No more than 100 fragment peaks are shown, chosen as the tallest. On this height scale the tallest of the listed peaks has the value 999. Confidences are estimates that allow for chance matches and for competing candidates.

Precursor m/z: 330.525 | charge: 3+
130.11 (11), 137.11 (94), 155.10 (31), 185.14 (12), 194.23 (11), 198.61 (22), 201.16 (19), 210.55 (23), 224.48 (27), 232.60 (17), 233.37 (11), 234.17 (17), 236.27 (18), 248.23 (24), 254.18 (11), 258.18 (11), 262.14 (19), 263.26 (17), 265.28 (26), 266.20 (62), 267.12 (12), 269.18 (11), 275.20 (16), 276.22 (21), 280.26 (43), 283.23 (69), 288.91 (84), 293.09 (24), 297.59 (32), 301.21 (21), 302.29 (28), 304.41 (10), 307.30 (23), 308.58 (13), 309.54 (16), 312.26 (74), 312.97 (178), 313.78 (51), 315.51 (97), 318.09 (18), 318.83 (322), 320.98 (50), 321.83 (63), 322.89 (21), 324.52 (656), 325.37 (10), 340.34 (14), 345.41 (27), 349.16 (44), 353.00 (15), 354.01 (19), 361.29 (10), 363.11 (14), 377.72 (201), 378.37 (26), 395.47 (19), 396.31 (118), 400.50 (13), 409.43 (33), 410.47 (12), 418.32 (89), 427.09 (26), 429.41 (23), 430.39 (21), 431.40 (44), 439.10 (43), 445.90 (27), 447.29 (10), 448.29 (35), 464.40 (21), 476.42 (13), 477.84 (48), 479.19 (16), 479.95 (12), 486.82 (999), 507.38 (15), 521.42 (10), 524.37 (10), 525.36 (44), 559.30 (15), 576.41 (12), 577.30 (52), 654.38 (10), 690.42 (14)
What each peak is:
m/z 155.10: y1
m/z 283.23: y2
m/z 396.31: y3
m/z 525.36: y4
m/z 431.40: y7++
m/z 418.32: b7++
m/z 137.11: y1-H2O
m/z 318.83: y5-H2O++
m/z 248.23: b2-NH3
m/z 288.91: b5-H2O++
m/z 324.52: prec-H2O+++
Putative peptide: QK[+8.0142]AEEIQK[+8.0142]
How sure: confident
Alternative assignments: none in contention
Modified residues: a heavy SILAC label on K2 and a heavy SILAC label on K8
Chemical formula: C29[13C]12H72N8[15N]4O15
Monoisotopic mass: 988.5524 Da
Matched intensity: 34%
Source protein: Foldase protein PrsA (prsA, A6QI23)
Protein positions: 168-175
Taxon: Staphylococcus aureus
Measured neutral mass: 988.553 Da
Residues whose order the peaks leave open: K2-E4

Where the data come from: organism=Staphylococcus aureus subsp. aureus str. Newman. Proteins were cut into peptides with trypsin. Acquired with CID fragmentation. Fragments were measured at unit resolution, so match them within 0.5 m/z.